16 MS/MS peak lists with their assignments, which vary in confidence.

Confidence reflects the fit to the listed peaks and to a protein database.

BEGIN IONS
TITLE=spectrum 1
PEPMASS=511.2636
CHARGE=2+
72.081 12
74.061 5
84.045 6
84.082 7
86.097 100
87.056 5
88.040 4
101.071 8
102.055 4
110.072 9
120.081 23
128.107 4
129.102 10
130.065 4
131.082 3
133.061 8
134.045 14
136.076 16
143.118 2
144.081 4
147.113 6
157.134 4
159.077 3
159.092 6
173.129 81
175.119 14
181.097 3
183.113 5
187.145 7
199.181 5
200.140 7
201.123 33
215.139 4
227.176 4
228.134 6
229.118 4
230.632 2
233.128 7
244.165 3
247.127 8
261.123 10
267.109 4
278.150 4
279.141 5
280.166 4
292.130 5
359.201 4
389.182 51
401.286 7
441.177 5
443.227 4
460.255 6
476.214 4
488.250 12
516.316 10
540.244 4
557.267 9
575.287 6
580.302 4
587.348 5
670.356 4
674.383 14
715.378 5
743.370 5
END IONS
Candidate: no peptide assigned

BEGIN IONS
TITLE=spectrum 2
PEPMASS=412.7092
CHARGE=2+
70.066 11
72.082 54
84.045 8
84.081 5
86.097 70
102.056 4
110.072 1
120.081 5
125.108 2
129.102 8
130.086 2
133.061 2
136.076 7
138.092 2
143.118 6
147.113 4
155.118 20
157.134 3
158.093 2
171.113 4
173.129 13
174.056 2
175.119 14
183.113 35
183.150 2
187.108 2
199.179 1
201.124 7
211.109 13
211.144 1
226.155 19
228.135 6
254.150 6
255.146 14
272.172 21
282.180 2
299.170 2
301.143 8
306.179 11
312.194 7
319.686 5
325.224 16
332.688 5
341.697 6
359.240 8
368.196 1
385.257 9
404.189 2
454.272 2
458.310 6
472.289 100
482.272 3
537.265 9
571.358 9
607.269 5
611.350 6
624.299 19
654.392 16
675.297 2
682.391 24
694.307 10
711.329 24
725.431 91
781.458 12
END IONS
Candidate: unassigned

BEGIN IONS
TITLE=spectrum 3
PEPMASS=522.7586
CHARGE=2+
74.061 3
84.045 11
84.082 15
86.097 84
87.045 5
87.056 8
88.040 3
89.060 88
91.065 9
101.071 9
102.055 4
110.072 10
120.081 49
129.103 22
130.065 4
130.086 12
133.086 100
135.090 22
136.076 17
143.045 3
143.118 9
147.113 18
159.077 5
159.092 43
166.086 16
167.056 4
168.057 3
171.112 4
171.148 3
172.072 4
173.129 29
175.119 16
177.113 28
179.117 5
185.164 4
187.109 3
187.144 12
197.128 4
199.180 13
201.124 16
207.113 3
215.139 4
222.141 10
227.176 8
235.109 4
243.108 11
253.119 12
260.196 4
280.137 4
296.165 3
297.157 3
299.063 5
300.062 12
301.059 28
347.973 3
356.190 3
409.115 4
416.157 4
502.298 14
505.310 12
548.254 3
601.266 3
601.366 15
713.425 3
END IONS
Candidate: no confident match

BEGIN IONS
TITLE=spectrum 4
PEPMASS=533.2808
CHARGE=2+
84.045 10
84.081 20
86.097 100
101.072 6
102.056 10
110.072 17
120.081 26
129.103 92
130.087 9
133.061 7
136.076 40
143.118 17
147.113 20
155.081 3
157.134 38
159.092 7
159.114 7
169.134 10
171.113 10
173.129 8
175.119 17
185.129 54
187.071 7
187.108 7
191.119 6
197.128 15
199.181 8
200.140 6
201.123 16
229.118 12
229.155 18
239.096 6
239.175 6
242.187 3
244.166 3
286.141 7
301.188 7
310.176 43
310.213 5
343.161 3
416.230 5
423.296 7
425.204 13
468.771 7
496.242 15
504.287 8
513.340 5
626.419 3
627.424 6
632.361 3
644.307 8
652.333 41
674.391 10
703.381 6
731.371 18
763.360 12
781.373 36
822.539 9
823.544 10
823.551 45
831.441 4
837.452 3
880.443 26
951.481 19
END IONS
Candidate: unknown

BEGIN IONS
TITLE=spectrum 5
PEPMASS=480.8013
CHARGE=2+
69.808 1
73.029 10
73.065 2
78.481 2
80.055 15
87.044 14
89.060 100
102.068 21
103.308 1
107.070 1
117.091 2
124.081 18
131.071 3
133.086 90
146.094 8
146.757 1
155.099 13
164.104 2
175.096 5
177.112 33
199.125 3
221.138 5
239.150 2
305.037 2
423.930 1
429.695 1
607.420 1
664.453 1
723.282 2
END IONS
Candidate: not identified

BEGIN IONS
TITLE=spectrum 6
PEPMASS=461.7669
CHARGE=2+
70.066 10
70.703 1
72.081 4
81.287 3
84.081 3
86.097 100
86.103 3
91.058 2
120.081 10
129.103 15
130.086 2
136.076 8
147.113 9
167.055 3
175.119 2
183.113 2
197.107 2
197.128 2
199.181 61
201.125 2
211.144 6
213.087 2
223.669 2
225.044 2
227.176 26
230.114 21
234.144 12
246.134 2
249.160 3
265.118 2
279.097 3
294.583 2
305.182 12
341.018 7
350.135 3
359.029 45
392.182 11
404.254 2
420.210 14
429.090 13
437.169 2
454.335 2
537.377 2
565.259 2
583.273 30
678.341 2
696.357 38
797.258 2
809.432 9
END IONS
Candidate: no confident match

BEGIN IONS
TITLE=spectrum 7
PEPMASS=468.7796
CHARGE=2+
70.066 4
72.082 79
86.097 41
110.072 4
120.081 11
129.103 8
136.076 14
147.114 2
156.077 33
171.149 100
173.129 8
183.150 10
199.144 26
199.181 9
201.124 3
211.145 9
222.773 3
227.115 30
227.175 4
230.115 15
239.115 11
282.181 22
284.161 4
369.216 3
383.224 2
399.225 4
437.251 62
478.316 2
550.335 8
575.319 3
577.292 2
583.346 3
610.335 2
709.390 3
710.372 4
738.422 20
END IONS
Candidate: unidentified

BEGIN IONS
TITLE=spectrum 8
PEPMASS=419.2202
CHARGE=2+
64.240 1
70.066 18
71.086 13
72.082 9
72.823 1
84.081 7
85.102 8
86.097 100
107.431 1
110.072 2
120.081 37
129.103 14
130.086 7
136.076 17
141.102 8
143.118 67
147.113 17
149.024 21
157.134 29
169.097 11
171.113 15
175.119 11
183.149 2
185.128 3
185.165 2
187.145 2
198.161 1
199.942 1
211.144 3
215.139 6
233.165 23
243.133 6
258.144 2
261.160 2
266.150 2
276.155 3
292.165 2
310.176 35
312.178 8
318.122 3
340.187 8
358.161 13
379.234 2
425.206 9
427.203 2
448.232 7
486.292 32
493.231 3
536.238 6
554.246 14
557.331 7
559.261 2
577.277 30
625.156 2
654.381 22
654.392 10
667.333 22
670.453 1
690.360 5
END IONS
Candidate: GLLEDYK
Estimated confidence: good
Runners-up: -
Formula: C38H60N8O13; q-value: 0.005; Residues whose order the peaks leave open: G1-L2
Annotated peaks: 147.113 y1 | 310.176 y2 | 425.206 y3 | 554.246 y4 | 667.333 y5 | 171.113 b2 | 129.103 y1-18 | 130.086 y1-17 | 292.165 y2-18 | 536.238 y4-18 | 143.118 a2 | 215.139 LE-28 internal | 243.133 LE internal | 358.161 LED internal | 84.081 imm(K-17) | 86.097 imm(L/I) | 136.076 imm(Y)

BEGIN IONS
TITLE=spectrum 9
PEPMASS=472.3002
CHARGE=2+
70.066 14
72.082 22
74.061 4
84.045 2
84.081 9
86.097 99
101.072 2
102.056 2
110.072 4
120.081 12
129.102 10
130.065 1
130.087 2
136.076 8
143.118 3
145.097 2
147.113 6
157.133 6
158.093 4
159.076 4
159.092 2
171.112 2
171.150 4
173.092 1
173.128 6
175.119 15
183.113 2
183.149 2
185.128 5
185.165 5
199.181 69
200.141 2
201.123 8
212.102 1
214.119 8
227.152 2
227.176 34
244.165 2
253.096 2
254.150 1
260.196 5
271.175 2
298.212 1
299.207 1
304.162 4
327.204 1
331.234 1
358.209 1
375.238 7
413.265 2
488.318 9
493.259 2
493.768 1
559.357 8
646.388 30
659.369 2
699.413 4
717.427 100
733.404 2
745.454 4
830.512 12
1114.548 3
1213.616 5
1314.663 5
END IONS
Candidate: none found

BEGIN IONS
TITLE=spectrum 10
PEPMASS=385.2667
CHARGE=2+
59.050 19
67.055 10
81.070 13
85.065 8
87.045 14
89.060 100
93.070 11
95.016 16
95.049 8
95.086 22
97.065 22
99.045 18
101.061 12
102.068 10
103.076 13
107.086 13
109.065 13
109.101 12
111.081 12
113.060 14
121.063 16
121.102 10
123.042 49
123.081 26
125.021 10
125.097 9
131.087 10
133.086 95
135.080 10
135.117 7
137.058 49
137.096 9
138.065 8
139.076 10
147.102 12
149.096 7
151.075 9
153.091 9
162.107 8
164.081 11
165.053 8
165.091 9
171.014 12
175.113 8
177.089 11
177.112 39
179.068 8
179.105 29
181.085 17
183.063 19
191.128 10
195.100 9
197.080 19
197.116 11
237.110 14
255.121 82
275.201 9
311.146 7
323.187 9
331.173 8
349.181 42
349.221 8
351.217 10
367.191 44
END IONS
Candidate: not identified

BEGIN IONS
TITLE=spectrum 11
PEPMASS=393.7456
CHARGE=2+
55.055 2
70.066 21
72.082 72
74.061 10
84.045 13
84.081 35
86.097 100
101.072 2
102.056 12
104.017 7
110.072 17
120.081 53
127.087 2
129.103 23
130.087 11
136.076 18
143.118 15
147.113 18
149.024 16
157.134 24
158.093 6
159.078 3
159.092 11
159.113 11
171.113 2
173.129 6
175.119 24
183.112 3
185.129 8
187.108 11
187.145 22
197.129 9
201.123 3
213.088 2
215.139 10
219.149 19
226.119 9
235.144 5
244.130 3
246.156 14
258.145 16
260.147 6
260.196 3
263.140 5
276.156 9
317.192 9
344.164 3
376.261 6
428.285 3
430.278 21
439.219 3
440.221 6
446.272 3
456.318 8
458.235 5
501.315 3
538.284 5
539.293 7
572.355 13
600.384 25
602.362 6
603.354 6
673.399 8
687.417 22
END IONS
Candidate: VSGILAAR
Estimated confidence: good
Runners-up: -
Formula: C34H63N11O10; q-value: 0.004; Residues whose order the peaks leave open: none
Annotated peaks: 175.119 y1 | 246.156 y2 | 317.192 y3 | 430.278 y4 | 600.384 y6 | 687.417 y7 | 187.108 b2 | 244.130 b3 | 158.093 y1-17 | 226.119 b3-18 | 159.113 a2 | 258.145 SGI internal | 72.082 imm(V) | 86.097 imm(L/I)

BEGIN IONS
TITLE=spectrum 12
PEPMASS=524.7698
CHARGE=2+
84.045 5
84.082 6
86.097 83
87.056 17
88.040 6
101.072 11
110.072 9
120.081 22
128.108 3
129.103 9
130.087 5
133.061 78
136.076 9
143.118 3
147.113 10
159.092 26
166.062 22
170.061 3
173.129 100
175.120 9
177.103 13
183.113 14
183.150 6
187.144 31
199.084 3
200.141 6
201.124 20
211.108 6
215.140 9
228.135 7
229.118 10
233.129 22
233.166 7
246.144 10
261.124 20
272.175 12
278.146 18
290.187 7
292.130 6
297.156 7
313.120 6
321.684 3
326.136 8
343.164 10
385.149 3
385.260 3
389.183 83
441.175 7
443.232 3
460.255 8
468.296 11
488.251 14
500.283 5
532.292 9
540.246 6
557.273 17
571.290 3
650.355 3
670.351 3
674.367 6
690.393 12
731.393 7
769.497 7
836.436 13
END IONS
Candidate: no reliable match

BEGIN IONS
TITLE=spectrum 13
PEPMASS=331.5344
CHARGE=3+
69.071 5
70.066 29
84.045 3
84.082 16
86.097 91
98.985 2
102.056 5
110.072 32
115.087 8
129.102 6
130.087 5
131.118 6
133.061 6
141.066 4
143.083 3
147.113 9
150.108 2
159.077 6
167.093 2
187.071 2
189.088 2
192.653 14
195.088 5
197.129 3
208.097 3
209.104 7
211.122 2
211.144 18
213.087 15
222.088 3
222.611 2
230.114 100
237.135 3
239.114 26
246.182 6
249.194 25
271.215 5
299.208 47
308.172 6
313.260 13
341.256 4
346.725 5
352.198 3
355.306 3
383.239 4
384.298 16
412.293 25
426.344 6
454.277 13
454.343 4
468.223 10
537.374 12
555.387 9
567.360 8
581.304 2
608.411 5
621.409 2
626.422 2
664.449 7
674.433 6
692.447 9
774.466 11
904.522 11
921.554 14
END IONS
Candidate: not identified

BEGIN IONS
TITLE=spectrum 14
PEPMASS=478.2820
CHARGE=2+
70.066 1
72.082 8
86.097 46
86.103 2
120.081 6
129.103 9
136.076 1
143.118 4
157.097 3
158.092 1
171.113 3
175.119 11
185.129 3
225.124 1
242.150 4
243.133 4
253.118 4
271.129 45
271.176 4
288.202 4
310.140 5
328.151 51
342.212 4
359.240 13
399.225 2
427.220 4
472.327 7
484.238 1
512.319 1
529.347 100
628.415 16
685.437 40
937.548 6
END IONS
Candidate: no peptide assigned

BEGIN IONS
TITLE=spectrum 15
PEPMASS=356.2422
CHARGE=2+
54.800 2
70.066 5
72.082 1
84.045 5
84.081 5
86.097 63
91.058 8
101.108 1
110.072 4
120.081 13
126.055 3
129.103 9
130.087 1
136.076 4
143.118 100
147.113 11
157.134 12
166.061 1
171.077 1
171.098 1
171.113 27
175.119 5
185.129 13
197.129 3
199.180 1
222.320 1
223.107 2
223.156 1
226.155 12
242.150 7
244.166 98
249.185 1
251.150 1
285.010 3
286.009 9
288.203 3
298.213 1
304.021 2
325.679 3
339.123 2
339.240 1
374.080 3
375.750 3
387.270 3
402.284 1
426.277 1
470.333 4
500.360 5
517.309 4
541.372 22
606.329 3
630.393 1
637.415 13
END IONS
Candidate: GLAIIPK
Estimated confidence: tentative
Runners-up: -
Annotated peaks: 147.113 y1 | 244.166 y2 | 470.333 y4 | 541.372 y5 | 171.113 b2 | 242.150 b3 | 129.103 y1-18 | 130.087 y1-17 | 226.155 y2-18 | 339.240 y3-18 | 143.118 a2 | 157.134 LA-28 internal | 185.129 LA internal | 298.213 LAI internal | 70.066 imm(P) | 84.081 imm(K-17) | 86.097 imm(L/I) | 101.108 imm(K)

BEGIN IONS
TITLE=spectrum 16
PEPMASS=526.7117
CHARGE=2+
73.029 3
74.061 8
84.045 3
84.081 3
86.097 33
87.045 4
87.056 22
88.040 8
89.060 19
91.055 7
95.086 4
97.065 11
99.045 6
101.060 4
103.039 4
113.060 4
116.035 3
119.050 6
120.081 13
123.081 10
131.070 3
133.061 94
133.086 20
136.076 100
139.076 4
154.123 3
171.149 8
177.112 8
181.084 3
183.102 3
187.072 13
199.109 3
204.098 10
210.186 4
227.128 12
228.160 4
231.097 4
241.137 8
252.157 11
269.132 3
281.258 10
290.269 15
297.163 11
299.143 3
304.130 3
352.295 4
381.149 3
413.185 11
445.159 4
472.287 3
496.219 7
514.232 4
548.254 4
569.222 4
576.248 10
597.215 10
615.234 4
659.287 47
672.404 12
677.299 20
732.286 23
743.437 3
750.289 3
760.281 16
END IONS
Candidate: not identified

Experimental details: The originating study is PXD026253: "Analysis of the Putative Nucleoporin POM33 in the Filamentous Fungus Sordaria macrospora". Sample origin: Sordaria macrospora. Mycelium grown 3 d in liquid BMM; anti-TagRFP-T immunoprecipitation on Protein G Dynabeads; SDS-PAGE, lanes cut into 4 pieces, tryptic in-gel digestion, C18 StageTips; nanoLC C18 94 min gradient, Q Exactive HF, top10 HCD DDA; MaxQuant LFQ. The peptides result from digestion with trypsin. Data were collected on Q Exactive HF. Peaks come from MaxQuant's processed lists, in which most multiply charged fragments are given as 1+.